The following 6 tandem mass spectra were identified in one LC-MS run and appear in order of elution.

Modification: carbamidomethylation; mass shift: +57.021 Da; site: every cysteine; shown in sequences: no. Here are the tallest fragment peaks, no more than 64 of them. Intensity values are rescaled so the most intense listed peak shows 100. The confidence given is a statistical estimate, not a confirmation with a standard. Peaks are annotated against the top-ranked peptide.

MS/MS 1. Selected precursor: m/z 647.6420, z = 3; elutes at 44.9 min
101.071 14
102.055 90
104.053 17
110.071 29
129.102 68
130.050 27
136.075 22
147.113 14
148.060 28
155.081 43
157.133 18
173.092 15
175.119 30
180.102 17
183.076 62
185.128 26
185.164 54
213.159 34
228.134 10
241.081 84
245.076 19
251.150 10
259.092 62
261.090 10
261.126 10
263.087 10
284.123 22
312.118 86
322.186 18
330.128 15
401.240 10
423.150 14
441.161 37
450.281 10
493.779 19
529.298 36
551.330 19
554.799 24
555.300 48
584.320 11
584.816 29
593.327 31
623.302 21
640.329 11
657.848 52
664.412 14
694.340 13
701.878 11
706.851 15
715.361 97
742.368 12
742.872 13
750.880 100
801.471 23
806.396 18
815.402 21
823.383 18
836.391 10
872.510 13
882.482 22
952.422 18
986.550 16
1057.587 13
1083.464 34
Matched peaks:
y1 +R: 175.12
y2 +F: 322.19
y3 +K: 450.28
y4 +T: 551.33
y5 +L: 664.41
y6 +H: 801.47
y6^2: 401.24
y7 +A: 872.51
y8 +N: 986.55
y8^2: 493.78
y9 +A: 1057.59
y9^2: 529.30
y10^2 +Q: 593.33
y11^2 +E: 657.85
y12^2 +D: 715.36
y13^2 +A: 750.88
y14^2 +E: 815.40
b2 +[Gln->pyro-Glu]-QA: 183.08
b3 +E: 312.12
b4 +E: 441.16
y10-18^2: 584.32
y10-17^2: 584.82
y12-17^2: 706.85
y13-17^2: 742.37
y14-18^2: 806.40
b4-18: 423.15
a2: 155.08
a3: 284.12
internal EE-18: 241.08
internal DE: 245.08
internal HL: 251.15
internal EE: 259.09
internal AEE: 330.13
imm Q: 101.07
imm E: 102.06
imm H: 110.07
y13-17^2 13C: 742.87
ID: [Gln->pyro-Glu]-QAEEADEQANAHLTKFR
Assignment confidence: 99%
Backbone bonds with an ion: 15 of 16 | Protein's organism: Homo sapiens

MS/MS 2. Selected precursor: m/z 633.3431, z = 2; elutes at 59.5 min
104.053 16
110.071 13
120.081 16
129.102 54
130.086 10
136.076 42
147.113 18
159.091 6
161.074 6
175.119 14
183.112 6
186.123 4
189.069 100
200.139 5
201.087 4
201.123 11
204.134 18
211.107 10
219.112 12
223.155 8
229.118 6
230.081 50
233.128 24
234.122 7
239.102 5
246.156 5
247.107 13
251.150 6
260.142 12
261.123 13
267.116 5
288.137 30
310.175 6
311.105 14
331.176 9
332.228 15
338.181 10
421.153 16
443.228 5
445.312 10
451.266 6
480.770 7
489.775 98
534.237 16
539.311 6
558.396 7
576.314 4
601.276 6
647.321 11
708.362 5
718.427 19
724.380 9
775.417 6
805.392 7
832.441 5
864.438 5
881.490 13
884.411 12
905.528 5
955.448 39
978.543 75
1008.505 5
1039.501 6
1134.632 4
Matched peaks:
y1 +K: 147.11
y2 +G: 204.13
y3 +K: 332.23
y4 +I: 445.31
y5 +I: 558.40
y6 +C: 718.43
y7 +Y: 881.49
y8 +P: 978.54
y8^2: 489.78
y9^2 +V: 539.31
y10 +G: 1134.63
b2 +MG: 189.07
b3 +V: 288.14
y1-18: 129.10
y1-17: 130.09
y2-18: 186.12
a2: 161.07
a3: 260.14
internal PY-28: 233.13
internal PY: 261.12
internal PYC: 421.15
internal PYCI: 534.24
internal PYCII: 647.32
internal PYCIIK: 775.42
imm M: 104.05
imm Y: 136.08
ID: MGVPYCIIKGK
Assignment confidence: 99%
Backbone bonds with an ion: 10 of 10 | Protein's organism: Homo sapiens

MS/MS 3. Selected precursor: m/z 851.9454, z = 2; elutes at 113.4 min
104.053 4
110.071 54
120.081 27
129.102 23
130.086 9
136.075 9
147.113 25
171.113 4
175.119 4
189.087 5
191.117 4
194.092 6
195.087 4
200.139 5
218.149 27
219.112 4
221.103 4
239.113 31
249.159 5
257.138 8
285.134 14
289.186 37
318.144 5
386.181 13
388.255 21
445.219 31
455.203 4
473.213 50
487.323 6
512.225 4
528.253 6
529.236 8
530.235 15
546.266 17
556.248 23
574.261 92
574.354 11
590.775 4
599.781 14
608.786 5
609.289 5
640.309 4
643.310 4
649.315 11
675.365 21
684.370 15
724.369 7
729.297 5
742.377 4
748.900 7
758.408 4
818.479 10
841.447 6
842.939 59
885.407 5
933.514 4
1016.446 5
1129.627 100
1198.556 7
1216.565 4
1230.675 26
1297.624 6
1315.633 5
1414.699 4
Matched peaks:
y1 +K: 147.11
y2 +A: 218.15
y3 +A: 289.19
y4 +V: 388.26
y5 +V: 487.32
y6 +S: 574.35
y8 +ML: 818.48
y9 +D: 933.51
y11 +PV: 1129.63
y12 +T: 1230.68
y13^2 +H: 684.37
b2 +TS: 189.09
b4 +FH: 473.21
b5 +T: 574.26
b8 +PVD: 885.41
b9 +M: 1016.45
b11 +LS: 1216.57
b11^2: 608.79
b12 +V: 1315.63
b13 +V: 1414.70
y1-18: 129.10
y1-17: 130.09
y2-18: 200.14
y13-18^2: 675.37
y14-18^2: 748.90
b3-18: 318.14
b4-18: 455.20
b5-18: 556.25
b11-18: 1198.56
b11-18^2: 599.78
b12-18: 1297.62
b12-18^2: 649.32
a4: 445.22
a5: 546.27
p-18^2: 842.94
internal VA: 171.11
internal HT-18: 221.10
internal HT: 239.11
internal FH-28: 257.14
internal FH: 285.13
internal FHT: 386.18
internal PVDMLS: 643.31
imm M: 104.05
imm H: 110.07
imm F: 120.08
b11^2 13C: 609.29
ID: TSFHTPVDMLSVVAAK
Assignment confidence: 99%
Backbone bonds with an ion: 13 of 15 | Protein's organism: Homo sapiens

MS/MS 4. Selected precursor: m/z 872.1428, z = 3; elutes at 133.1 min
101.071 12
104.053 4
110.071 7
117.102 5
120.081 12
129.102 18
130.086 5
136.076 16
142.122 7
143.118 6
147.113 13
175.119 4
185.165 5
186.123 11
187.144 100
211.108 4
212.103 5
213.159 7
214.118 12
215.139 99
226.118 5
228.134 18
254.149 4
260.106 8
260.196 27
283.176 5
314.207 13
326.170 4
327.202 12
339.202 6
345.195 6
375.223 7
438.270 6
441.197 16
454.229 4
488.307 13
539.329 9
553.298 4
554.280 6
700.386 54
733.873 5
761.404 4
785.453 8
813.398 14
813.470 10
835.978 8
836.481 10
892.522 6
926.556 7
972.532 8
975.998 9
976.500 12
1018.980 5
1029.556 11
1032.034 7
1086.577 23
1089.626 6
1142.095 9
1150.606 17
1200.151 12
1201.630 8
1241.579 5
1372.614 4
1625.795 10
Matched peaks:
y1 +K: 147.11
y2 +L: 260.20
y3 +D: 375.22
y4 +I: 488.31
y6 +PD: 700.39
y7 +I: 813.47
y8 +L: 926.56
y9 +Y: 1089.63
y13^2: 785.45
y14^2 +T: 835.98
y15^2 +L: 892.52
y16^2 +C: 972.53
y17^2 +N: 1029.56
y18^2 +N: 1086.58
y19^2 +Q: 1150.61
y20^2 +V: 1200.15
b2 +TL: 215.14
b3 +V: 314.21
y1-18: 129.10
y1-17: 130.09
y19-17^2: 1142.10
a2: 187.14
internal LV-28: 185.17
internal PN: 212.10
internal LV: 213.16
internal VQ: 228.13
internal IPD: 326.17
internal PDID: 441.20
internal PDIDL: 554.28
imm Q: 101.07
imm Y: 136.08
y14^2 13C: 836.48
ID: TLVQNNCLTRPNIYLIPDIDLK via the M+1 peak
Assignment confidence: 90%
Backbone bonds with an ion: 16 of 21 | Protein's organism: Homo sapiens

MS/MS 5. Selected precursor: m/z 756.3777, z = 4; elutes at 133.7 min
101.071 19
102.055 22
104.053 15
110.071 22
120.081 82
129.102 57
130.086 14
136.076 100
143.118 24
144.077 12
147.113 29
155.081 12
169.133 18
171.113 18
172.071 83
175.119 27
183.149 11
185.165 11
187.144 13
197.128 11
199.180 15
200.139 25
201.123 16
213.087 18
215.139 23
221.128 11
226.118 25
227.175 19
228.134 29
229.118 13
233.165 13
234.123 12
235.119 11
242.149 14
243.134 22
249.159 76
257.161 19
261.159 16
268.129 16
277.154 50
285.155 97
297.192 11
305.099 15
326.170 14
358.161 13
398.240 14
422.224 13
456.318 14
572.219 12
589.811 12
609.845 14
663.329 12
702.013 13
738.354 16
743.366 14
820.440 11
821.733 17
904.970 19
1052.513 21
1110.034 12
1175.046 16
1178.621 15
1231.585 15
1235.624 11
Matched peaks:
y1 +K: 147.11
y4 +TSS: 422.22
y10: 1178.62
y10^2: 589.81
y17^2: 1052.51
y17^3: 702.01
y18^2 +D: 1110.03
b2 +NG: 172.07
b3 +I: 285.16
b4 +L: 398.24
y1-18: 129.10
y1-17: 130.09
b3-17: 268.13
a2: 144.08
a3: 257.16
internal LED: 358.16
imm E: 102.06
imm H: 110.07
imm F: 120.08
imm Y: 136.08
ID: NGILYLEDPVNHEWYPHYFVLTSSK via the M+1 peak
Assignment confidence: 90%
Backbone bonds with an ion: 8 of 24 | Protein's organism: Homo sapiens

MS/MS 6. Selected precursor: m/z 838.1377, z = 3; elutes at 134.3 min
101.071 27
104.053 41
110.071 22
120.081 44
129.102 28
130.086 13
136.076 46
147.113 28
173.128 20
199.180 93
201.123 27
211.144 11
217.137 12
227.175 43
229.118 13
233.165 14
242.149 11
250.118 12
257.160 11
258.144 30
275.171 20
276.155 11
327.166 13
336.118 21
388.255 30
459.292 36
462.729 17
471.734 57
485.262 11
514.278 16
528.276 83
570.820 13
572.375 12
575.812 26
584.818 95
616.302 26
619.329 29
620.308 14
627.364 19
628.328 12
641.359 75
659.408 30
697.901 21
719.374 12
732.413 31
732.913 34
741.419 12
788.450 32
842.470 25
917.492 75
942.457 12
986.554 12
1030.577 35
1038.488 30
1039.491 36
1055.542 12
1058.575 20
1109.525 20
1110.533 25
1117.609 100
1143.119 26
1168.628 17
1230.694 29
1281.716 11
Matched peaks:
y1 +K: 147.11
y2 +Q: 275.17
y3 +L: 388.26
y4 +A: 459.29
y5 +L: 572.38
y6 +S: 659.41
y7 +E: 788.45
y8 +E: 917.49
y9 +I: 1030.58
y10 +S: 1117.61
y11 +L: 1230.69
y20^2: 1143.12
b2 +LL: 227.18
b7: 842.47
b10 +PTQ: 1168.63
b10^2: 584.82
b11 +L: 1281.72
b11^2: 641.36
b12^2 +L: 697.90
b13^2 +S: 741.42
y1-18: 129.10
y1-17: 130.09
y2-18: 257.16
y2-17: 258.14
b10-18^2: 575.81
b13-18^2: 732.41
a2: 199.18
internal LS-28: 173.13
internal LS: 201.12
internal LP: 211.14
internal QL: 242.15
internal PTQ: 327.17
internal PLHH: 485.26
internal PLHHM: 616.30
imm Q: 101.07
imm M: 104.05
imm H: 110.07
b13-18^2 13C: 732.91
ID: LLPLHHMPTQLLSIEESLALQK via the M+1 peak
Assignment confidence: 90%
Backbone bonds with an ion: 14 of 21 | Protein's organism: Homo sapiens

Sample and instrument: The sample comes from Homo sapiens. The protease used was trypsin. Note that fragmentation was by HCD.